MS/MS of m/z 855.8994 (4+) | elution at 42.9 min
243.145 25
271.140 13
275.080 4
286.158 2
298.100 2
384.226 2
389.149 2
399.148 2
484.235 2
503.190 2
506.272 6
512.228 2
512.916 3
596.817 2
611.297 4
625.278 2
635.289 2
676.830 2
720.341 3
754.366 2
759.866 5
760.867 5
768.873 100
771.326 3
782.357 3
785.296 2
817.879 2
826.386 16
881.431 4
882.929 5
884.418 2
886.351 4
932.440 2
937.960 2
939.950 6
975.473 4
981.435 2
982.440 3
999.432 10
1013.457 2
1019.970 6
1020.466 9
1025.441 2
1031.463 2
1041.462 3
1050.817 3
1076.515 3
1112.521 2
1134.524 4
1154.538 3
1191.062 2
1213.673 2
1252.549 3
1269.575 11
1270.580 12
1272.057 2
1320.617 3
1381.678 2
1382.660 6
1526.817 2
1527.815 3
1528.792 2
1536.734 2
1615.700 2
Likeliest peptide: (cam)-NVLTC(cam)HVC(cam)LDIC(cam)NIDPSC(cam)SLGSWRPSFR (70%)
Neutral mass: 3419.568 Da
Peak assignments: 243.145 = a2, 271.140 = b2, 275.080 = internal-C(cam)N, 384.226 = b3, 389.149 = internal-C(cam)LD, 399.148 = internal-TC(cam)H, 503.190 = internal-DIC(cam)N, 506.272 = y4, 512.228 = b8-H2O++, 512.916 = y13+++, 596.817 = y10++, 635.289 = b10++, 676.830 = y11++, 720.341 = y12++, 754.366 = a6, 759.866 = y13-H2O++, 768.873 = y13++, 782.357 = b6, 817.879 = y14-NH3++, 826.386 = y14++, 881.431 = b7, 882.929 = y15++, 939.950 = y16++, 975.473 = y8-NH3, 982.440 = b16-H2O++, 1019.970 = y17++, 1020.466 = y17++ isotope, 1041.462 = b8, 1050.817 = y26+++, 1076.515 = y18++, 1154.538 = b9, 1252.549 = b10-NH3, 1269.575 = b10, 1270.580 = y21++, 1382.660 = b11, 1536.734 = y13

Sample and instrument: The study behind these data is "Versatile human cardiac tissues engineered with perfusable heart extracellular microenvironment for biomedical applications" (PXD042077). The sample derives from Sus scrofa domesticus. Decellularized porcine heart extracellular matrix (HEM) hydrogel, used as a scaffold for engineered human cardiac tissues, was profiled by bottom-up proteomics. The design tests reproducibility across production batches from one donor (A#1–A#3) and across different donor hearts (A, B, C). The proteins underwent trypsin digestion. Acquired on Q Exactive HF with HCD.